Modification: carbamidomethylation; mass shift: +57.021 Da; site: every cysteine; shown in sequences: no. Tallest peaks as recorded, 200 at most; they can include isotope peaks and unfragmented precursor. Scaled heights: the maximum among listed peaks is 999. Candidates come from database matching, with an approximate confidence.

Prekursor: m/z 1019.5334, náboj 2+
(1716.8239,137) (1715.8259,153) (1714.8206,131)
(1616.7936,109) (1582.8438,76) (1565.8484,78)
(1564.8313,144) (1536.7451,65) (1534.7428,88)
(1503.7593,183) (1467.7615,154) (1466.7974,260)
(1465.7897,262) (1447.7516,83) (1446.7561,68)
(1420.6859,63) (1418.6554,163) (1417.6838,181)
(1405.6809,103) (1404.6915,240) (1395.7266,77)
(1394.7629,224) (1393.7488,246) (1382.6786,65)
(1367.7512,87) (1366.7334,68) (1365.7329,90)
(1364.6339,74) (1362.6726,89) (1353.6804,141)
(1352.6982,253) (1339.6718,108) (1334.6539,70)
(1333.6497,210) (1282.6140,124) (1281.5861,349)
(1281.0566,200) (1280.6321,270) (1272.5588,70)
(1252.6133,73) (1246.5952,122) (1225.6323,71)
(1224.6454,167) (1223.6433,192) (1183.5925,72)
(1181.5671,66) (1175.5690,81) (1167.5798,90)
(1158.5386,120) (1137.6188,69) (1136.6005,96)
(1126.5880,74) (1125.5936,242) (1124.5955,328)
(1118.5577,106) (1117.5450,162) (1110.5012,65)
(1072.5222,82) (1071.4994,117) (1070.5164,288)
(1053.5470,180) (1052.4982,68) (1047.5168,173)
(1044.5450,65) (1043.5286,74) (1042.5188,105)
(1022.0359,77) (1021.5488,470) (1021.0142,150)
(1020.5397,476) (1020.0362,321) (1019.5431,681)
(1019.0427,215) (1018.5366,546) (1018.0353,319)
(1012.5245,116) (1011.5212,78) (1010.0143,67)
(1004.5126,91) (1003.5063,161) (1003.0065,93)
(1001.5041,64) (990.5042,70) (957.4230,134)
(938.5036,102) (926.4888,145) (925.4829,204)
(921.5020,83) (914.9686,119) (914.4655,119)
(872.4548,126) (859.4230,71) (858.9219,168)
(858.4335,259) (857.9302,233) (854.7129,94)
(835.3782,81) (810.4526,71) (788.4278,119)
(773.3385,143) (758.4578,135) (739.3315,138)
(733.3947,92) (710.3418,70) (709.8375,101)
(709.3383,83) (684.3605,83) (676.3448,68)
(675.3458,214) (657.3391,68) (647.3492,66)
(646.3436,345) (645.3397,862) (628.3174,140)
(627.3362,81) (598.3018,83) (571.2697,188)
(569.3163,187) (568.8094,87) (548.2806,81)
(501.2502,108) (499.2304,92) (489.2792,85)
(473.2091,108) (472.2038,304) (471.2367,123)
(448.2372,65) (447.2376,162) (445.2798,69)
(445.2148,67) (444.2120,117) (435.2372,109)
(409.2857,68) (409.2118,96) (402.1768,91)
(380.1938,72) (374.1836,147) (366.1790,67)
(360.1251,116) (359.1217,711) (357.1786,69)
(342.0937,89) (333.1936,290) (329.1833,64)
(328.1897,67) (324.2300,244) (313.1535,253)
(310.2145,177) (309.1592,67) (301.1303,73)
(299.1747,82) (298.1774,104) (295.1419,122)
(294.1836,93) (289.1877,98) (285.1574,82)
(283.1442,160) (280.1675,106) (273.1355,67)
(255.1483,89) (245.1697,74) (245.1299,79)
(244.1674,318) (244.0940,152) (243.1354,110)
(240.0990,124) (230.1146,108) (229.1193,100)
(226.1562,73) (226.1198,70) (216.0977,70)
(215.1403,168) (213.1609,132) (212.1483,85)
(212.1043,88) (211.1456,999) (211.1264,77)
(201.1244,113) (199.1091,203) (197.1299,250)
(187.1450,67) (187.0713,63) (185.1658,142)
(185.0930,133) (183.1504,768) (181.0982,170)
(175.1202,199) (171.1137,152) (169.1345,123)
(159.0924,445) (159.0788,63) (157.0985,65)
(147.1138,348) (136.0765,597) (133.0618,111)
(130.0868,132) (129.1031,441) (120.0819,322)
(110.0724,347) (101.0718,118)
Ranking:
1. PILPTVHYNMGGIPTNWK [99%]
Calculated monoisotopic mass: 2037.0506 Da
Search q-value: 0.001
Observed mass: 2037.052 Da
Specificity: one end was not made by the enzyme
Ions assigned: 110.07 -> Imm-H | 129.10 -> y1-18 | 130.09 -> y1-17 | 136.08 -> Imm-Y | 147.11 -> y1 | 159.09 -> Imm-W | 183.15 -> a2 | 211.15 -> b2 | 212.15 -> b2 M+1 | 280.17 -> internal PTV-18 | 295.14 -> internal PTN-18 | 298.18 -> internal PTV | 313.15 -> internal PTN | 324.23 -> b3 | 333.19 -> y2 | 402.18 -> internal TNW | 435.24 -> internal PTVH | 447.24 -> y3 | 448.24 -> y3 M+1 | 499.23 -> internal PTNW | 501.25 -> internal TVHY | 548.28 -> y4 | 598.30 -> internal PTVHY | 627.34 -> y5-18 | 628.32 -> y5-17 | 645.34 -> y5 | 646.34 -> y5 M+1 | 647.35 -> y5 M+2 | 709.34 -> y12^2+ | 709.84 -> y12^2+ M+1 | 710.34 -> y12^2+ M+2 | 758.46 -> b7 | 857.93 -> y15^2+ | 858.43 -> y15^2+ M+1 | 872.45 -> y8 | 914.47 -> y16^2+ | 914.97 -> y16^2+ M+1 | 1003.51 -> y9 | 1004.51 -> y9 M+1 | 1019.54 -> prec^2+ | 1020.04 -> prec^2+ M+1 | 1020.54 -> prec^2+ M+2 | 1117.55 -> y10 | 1118.56 -> y10 M+1 | 1223.64 -> b11 | 1224.65 -> b11 M+1 | 1280.63 -> b12 | 1393.75 -> b13 | 1394.76 -> b13 M+1 | 1417.68 -> y12 | 1714.82 -> y15 | 1715.83 -> y15 M+1 | 1716.82 -> y15 M+2

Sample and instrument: The biological material was derived from Candida albicans. Sample details: material: isolated mitochondria; extract: FASP trypsin digest. Proteins were proteolysed with trypsin. MS2 spectra: HCD, acquired on LTQ Orbitrap Elite.